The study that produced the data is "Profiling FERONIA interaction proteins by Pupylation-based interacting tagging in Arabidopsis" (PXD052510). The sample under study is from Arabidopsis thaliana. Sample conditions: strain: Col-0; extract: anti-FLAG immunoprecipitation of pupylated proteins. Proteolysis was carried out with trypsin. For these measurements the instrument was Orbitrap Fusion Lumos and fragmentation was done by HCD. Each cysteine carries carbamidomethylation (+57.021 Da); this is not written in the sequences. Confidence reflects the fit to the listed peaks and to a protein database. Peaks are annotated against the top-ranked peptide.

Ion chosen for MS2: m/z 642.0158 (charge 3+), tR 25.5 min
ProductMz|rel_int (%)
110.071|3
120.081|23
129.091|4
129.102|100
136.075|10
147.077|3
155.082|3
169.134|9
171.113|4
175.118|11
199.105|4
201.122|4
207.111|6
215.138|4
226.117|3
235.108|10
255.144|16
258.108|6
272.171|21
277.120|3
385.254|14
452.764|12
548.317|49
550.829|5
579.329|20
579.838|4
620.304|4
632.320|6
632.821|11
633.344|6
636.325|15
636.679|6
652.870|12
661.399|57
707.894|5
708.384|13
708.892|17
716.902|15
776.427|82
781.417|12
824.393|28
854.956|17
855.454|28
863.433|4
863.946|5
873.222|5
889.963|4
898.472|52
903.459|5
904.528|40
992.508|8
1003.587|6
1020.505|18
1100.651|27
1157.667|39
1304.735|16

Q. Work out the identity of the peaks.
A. 175.12 [y1+ +R]; 272.17 [y2+ +P]; 385.25 [y3+ +L]; 548.32 [y4+ +Y]; 661.40 [y5+ +I]; 776.43 [y6+ +D]; 904.53 [y7+ +K]; 452.76 [y7++]; 1003.59 [y8+ +V]; 1100.65 [y9+ +P]; 550.83 [y9++]; 1157.67 [y10+ +G]; 579.33 [y10++]; 1304.74 [y11+ +F]; 652.87 [y11++]; 716.90 [y12++ +Q]; 781.42 [y13++ +E]; 854.96 [y14++ +F]; 898.47 [y15++ +S]; 620.30 [b5+]; 824.39 [b7+ +FG]; 1020.51 [b9+ +PV]; 632.32 [b11++ +KD]; 255.14 [y2-NH3+]; 707.89 [y12-H2O++]; 708.38 [y12-NH3++]; 889.96 [y15-NH3++]; 199.11 [b2-NH3+]; 155.08 [internal GP]; 207.11 [internal SF-CO]; 235.11 [internal SF]; 258.11 [internal EQ]; 277.12 [internal FE]; 120.08 [Imm-F]; 136.08 [Imm-Y]; 708.89 [y12-NH3++ iso1]; 855.45 [y14++ iso1]

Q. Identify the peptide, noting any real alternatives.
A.
- KSFEQFGPVKDIYLPR, 99%

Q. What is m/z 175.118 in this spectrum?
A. What appears at m/z 175.118 is y1+, namely the last residue (R), charge 1+.

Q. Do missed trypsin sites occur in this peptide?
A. Uncut after K1 and K10; total 2.

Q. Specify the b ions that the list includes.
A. b5, b7, b9 and b11.